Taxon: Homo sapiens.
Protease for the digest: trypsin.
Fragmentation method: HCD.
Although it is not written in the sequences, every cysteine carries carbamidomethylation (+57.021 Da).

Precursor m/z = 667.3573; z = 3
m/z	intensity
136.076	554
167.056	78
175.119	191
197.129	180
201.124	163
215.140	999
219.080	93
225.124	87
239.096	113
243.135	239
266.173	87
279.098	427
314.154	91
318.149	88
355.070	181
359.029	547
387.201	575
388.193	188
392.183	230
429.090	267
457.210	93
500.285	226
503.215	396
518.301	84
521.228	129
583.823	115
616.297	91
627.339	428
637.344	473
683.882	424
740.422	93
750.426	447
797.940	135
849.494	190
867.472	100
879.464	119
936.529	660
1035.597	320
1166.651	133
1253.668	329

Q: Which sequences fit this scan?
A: {"EIYDIISMVSVIHIPDR": "confident"}

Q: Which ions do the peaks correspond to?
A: 215.14 -> a2, 936.53 -> y8, 387.20 -> y3, 136.08 -> imm. Y, 637.34 -> y5, 750.43 -> y6, 627.34 -> y11²⁺, 279.10 -> int(YD), 683.88 -> y12²⁺, 503.22 -> b4-H2O, 1253.67 -> y11, 1035.60 -> y9, 243.14 -> b2, 392.18 -> int(IYD), 500.29 -> y4, 175.12 -> y1, 849.49 -> y7, 388.19 -> b3-H2O, 201.12 -> int(IS), 797.94 -> y14²⁺, 1166.65 -> y10, 521.23 -> b4, 879.46 -> y15²⁺, 583.82 -> y10²⁺, 219.08 -> int(SM), 740.42 -> y13²⁺, 616.30 -> b5-H2O, 318.15 -> int(SMV), 225.12 -> b2-H2O, 518.30 -> y9²⁺

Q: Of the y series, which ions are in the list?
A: y1, y3, y4, y5, y6, y7, y8, y9, y10, y11, y12, y13, y14 and y15.

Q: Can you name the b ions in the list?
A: b2 and b4.

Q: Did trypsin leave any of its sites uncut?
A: No missed cleavages.

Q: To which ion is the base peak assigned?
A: The signal at m/z 215.140 is annotated a2: the first 2 residues (EI), charge 1+, minus CO.